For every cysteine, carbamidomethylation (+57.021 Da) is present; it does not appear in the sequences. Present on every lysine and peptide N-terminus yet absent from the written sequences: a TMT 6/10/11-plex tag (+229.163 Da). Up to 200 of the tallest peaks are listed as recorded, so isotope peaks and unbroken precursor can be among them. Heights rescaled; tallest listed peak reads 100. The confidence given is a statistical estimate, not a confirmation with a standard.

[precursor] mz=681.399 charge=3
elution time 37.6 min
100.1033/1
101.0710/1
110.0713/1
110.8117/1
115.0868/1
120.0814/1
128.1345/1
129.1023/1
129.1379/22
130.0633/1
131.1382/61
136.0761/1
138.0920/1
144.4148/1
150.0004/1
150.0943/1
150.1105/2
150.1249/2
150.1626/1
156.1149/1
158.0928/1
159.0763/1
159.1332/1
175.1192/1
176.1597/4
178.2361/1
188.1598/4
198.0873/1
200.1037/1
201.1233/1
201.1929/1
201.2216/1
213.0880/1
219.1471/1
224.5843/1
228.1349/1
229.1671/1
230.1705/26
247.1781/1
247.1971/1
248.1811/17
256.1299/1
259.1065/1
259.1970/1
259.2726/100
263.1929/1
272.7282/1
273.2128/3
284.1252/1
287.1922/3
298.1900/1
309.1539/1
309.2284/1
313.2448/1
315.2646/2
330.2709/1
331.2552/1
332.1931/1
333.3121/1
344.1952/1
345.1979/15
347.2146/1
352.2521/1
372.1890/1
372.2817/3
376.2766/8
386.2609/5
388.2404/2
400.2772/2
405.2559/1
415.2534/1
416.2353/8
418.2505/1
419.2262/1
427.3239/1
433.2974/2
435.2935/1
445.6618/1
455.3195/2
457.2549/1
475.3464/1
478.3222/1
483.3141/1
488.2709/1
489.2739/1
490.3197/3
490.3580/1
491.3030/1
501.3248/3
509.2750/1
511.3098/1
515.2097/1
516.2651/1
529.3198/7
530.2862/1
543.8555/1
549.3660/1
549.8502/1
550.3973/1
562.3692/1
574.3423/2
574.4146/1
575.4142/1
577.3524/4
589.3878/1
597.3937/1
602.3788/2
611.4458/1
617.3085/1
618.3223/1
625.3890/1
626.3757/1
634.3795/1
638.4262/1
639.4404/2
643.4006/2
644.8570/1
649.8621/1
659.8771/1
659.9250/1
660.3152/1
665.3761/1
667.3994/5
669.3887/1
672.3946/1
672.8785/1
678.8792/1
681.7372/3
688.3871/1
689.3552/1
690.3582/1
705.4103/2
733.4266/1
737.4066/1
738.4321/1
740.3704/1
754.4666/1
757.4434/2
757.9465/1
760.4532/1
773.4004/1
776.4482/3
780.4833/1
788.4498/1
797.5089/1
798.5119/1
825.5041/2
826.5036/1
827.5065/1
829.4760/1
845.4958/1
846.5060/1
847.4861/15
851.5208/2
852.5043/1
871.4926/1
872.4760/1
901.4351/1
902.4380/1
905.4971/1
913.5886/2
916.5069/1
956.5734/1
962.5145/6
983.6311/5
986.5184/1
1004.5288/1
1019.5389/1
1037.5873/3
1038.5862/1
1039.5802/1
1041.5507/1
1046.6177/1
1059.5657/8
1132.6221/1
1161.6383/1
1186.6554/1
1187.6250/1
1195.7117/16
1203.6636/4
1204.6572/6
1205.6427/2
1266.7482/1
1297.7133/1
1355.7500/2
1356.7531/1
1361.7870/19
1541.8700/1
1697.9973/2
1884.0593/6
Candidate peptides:
1) N(deam)ALPKPN(deam)AAQSGGK: 0.99
Chemical formula: C81[13C]12H155N20[15N]3O27
Intensity explained: 46%
Bonds covered: 13 of 13
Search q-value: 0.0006
From protein: Surfactin synthase subunit 2 (srfAB, Q04747)
Location: 1988-2001
Taxon: Bacillus subtilis
Order taken from the database: none
Assigned peaks:
* 101.07 = imm. Q
* 128.13 = reporter ion
* 129.14 = reporter ion
* 131.14 = reporter ion
* 230.17 = tag ion
* 284.13 = PN(deam)A internal
* 345.20 = b1
* 376.28 = y1
* 388.24 = a2
* 416.24 = b2
* 433.30 = y2
* 483.31 = b5-H2O++
* 490.32 = y3
* 501.32 = a3
* 511.31 = b3-H2O
* 529.32 = b3
* 530.29 = y9++
* 577.35 = y4
* 626.38 = b4
* 639.44 = ALPK internal
* 667.40 = PKPN(deam) internal
* 688.39 = y5-NH3
* 705.41 = y5
* 733.43 = b10++
* 738.43 = PKPN(deam)A internal
* 757.44 = y11++
* 757.95 = y11++ isotope
* 776.45 = y6
* 829.48 = y7-H2O
* 847.49 = y7
* 962.51 = y8
* 983.63 = b5
* 1041.55 = y9-H2O
* 1059.57 = y9
* 1195.71 = b7
* 1266.75 = b8
* 1698.00 = y13

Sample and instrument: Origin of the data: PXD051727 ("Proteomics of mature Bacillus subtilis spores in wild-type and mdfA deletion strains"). In terms of species, the sample is from Bacillus subtilis PY79. Sample conditions: strain: PY79; material: mature spores; extract: high pH reversed-phase peptide fraction; fraction: 4. Digested with trypsin. Instrument | Orbitrap Fusion.